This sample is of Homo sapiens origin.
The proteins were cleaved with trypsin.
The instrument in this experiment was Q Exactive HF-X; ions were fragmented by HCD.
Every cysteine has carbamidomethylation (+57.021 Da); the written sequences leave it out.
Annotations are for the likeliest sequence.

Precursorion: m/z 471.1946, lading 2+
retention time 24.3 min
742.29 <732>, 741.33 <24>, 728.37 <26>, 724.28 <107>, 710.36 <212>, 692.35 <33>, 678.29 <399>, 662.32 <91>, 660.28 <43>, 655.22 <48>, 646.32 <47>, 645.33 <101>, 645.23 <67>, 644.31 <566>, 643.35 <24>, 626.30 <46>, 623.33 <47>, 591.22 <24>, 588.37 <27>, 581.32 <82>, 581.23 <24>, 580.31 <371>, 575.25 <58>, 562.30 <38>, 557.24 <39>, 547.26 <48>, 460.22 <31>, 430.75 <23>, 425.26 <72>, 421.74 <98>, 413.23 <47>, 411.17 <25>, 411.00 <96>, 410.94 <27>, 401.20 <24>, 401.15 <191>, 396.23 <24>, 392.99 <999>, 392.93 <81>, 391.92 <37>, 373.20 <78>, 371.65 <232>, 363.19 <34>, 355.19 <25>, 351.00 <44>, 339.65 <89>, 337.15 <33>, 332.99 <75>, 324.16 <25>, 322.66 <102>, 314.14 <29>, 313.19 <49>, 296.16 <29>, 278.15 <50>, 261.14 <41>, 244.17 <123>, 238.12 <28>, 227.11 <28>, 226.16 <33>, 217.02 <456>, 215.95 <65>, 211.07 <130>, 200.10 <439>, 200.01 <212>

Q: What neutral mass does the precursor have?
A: 940.375 Da, found by subtracting 1.00728 from the m/z and multiplying the difference by 2.

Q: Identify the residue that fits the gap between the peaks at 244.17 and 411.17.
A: Gap: 167.00 | Match: serine (S) with phosphorylation | Residue mass: 167.00

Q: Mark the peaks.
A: {"y2": 244.17, "y3": 411.17, "y6": 742.29, "y6++": 371.65, "b2": 200.10, "y2-H2O": 226.16, "y3-H3PO4": 313.19, "y4-H3PO4": 460.22, "y5-H3PO4": 547.26, "y6-H3PO4": 644.31, "y6-CH4SO": 678.29, "y6-H2O": 724.28, "y6-H3PO4++": 322.66, "y6-CH4SO++": 339.65}

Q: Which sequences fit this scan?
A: AQPSM[Oxidation]S[Phospho]PK 0.98

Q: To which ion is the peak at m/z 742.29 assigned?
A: m/z 742.29: y6, the last 6 residues (PSMSPK), charge 1+.